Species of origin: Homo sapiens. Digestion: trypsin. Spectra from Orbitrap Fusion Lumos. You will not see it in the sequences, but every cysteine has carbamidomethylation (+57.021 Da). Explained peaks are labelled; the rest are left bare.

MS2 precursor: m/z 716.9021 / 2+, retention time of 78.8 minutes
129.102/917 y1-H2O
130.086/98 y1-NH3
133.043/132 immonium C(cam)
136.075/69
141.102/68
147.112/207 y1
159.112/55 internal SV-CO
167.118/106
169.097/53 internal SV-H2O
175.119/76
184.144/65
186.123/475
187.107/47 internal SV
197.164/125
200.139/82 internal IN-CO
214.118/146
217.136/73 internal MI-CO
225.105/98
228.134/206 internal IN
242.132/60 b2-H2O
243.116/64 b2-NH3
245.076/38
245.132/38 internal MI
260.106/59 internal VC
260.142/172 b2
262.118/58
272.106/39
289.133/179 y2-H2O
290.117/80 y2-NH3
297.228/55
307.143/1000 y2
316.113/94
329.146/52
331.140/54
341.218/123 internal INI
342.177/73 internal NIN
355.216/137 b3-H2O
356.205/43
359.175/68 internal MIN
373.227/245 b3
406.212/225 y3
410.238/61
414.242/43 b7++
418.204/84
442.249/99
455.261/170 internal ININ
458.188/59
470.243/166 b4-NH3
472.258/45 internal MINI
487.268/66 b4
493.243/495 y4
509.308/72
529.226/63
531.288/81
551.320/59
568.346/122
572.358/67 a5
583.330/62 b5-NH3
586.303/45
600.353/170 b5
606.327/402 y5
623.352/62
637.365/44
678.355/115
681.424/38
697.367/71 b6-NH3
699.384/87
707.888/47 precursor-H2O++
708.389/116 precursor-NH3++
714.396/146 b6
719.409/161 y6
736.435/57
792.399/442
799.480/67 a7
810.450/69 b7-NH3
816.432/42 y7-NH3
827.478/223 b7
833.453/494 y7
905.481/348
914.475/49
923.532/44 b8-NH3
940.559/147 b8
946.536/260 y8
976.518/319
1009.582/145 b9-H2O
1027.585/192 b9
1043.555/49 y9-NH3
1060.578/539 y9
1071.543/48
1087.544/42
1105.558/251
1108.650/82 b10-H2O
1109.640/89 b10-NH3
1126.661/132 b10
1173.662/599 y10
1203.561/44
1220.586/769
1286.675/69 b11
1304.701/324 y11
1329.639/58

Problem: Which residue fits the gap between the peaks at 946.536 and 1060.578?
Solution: The two peaks differ by 114.042; this matches asparagine (N), residue mass 114.043.

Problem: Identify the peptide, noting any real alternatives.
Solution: KMININILSVCK 99%
Likely interfering peptide: NVDEAINFINER, 2+, precursor 717.35. Ions: 175.119 (y1); 214.118 (b2); 329.146 (b3); 418.204 (y3); 458.188 (b4); 529.226 (b5); 531.288 (y4); 678.355 (y5); 792.399 (y6); 905.481 (y7); 976.518 (y8); 1105.558 (y9); 1220.586 (y10)